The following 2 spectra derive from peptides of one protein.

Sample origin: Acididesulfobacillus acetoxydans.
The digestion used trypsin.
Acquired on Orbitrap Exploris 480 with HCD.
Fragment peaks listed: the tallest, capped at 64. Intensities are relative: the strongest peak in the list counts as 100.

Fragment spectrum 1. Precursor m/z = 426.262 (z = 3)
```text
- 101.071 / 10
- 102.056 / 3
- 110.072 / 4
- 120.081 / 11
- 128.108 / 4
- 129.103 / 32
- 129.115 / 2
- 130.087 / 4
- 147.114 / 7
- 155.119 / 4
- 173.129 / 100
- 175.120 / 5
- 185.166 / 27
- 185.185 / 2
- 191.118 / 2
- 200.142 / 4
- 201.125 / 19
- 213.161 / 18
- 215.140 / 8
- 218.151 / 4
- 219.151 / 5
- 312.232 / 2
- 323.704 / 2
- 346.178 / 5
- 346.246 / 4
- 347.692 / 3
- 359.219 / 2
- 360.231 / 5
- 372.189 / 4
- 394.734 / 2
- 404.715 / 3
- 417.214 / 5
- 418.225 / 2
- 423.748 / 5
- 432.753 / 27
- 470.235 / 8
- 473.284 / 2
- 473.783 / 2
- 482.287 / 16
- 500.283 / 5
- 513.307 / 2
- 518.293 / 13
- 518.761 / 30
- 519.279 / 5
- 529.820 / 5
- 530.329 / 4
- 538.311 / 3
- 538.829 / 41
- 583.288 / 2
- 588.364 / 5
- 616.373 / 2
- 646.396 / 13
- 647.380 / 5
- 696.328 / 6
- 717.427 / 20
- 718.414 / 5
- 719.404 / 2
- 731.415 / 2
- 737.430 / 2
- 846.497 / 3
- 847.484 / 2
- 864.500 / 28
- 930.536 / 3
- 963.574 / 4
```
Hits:
* TVLVFAKGDKAK 0.99
Ions assigned: a2 (173.13); y10^2 (538.83); y1-H2O (129.10); y8 (864.50); int(VL-CO) (185.17); y8^2 (432.75); y7 (717.43); b2 (201.13); int(VL) (213.16); y9^2 (482.29); y5 (518.29); y6 (646.40); imm F (120.08); y1 (147.11); y11^2 (588.36); int(LVF) (360.23); y5-H2O (500.28); y10-H2O^2 (529.82); y8-H2O^2 (423.75); y1-NH3 (130.09); y9 (963.57); y3 (346.25); y2 (218.15); y2-H2O (200.14); int(AKGD) (372.19); y8-H2O (846.50); y7^2 (359.22); y9-H2O^2+i (473.78); int(VLV) (312.23); y6^2 (323.70); y9-H2O^2 (473.28)

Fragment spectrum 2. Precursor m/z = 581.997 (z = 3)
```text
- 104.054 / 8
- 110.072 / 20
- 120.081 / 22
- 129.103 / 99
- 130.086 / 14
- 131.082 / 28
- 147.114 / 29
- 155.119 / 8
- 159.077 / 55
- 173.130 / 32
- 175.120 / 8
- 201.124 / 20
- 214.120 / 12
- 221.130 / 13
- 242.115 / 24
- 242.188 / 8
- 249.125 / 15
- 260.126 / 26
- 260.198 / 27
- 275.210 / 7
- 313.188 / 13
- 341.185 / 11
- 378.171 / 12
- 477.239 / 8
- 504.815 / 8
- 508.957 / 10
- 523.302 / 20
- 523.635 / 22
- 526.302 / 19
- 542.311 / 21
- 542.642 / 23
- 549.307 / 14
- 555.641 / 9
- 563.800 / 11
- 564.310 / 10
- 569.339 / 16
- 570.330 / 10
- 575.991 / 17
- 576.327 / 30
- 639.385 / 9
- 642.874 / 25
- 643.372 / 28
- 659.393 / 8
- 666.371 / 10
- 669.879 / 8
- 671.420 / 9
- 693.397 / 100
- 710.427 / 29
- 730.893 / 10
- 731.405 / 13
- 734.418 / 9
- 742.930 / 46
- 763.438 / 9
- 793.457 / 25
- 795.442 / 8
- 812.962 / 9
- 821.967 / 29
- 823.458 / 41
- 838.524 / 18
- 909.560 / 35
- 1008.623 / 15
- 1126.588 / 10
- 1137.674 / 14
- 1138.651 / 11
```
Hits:
* TGTVTFEVAKAIHEIK 0.99
Ions assigned: y12^2 (693.40); y1-H2O (129.10); b2 (159.08); y13^2 (742.93); y8 (909.56); int(TV-CO) (173.13); precursor-NH3^3 (576.33); y1 (147.11); y15^2 (821.97); y6 (710.43); y11^2+i (643.37); a2 (131.08); y2 (260.20); b3 (260.13); y14^2 (793.46); y11^2 (642.87); b3-H2O (242.12); imm F (120.08); int(TV) (201.12); imm H (110.07); y4 (526.30); y7 (838.52); precursor-H2O^3 (575.99); y10^2 (569.34); int(TF) (249.13); y9 (1008.62); y10 (1137.67); y1-NH3 (130.09); int(TF-CO) (221.13); int(TFE) (378.17); b4-H2O (341.19); y5 (639.39); y15-H2O^2 (812.96); y13-NH3^2 (734.42); y2-H2O (242.19); y9^2 (504.82); int(VTFE) (477.24)

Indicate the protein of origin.
Large ribosomal subunit protein uL1 (rplA, A0A8S0X3I8).

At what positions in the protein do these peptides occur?
TVLVFAKGDKAK (74-85), TGTVTFEVAKAIHEIK (142-157).

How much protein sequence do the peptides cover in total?
12%, that is 28 of 230 residues.